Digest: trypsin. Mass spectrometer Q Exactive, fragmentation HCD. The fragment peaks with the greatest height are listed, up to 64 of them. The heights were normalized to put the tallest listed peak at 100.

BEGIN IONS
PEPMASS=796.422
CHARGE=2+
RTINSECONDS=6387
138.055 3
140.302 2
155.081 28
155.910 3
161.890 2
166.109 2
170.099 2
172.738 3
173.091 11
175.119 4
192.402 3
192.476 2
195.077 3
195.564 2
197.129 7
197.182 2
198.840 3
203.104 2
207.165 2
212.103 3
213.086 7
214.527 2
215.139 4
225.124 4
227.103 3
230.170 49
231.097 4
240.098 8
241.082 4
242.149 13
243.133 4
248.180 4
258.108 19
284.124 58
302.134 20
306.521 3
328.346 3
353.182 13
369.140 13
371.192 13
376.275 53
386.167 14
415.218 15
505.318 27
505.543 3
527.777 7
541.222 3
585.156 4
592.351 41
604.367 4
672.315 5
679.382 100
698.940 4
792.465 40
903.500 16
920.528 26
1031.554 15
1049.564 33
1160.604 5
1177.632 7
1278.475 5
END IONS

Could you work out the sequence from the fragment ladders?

The precursor appears at m/z 796.422 with charge 2+; its neutral mass is 1590.829 Da.

y ladder from the C-terminus, baseline water + proton = 19.018:
y1 376.275: +357.257 = K(+229.16)
y2 505.318: +129.043 = E
y3 592.351: +87.033 = S
y4 679.382: +87.031 = S
y5 792.465: +113.083 = L/I
y6 920.528: +128.063 = Q
y7 1049.564: +129.036 = E
y8 1177.632: +128.068 = Q
From the last y ion to the intact peptide (MH+): 414.20 = an open gap

For the b series, read from the N-terminus and start from a proton (1.007):
b2 173.091: +172.084 = possibly A + T (order not shown)
b3 302.134: +129.043 = E
b4 415.218: +113.084 = L/I
b6 672.315: +257.097 = possibly A + W, or C(+57.02) + P, or E + Q (order not shown)

These steps get as far as [172.084 Da]ELQEQLSSEK(tmt), leaving the gaps open. L = Leu or Ile.

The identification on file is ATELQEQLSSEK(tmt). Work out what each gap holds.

AT weighs 172.085, for the gap of 172.084.
Peptide mass: 1590.830 Da (calculated).

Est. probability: 99%
Fragment ions: {"b_2-H2O": 155.081, "b_2": 173.091, "int TE-CO": 203.104, "int TE-H2O": 213.086, "int EL-CO": 215.139, "int EL-H2O": 225.124, "tag ion": 230.170, "int TE": 231.097, "int QE-H2O": 240.098, "int LQ": 242.149, "int EL": 243.133, "int QE": 258.108, "b_3-H2O": 284.124, "b_3": 302.134, "int ELQ-H2O": 353.182, "int ELQ": 371.192, "y_1": 376.275, "int QEQ": 386.167, "b_4": 415.218, "y_2": 505.318, "y_3": 592.351, "b_6": 672.315, "y_4": 679.382, "y_5": 792.465, "y_6-NH3": 903.500, "y_6": 920.528, "y_7-H2O": 1031.554, "y_7": 1049.564, "y_8-NH3": 1160.604, "y_8": 1177.632}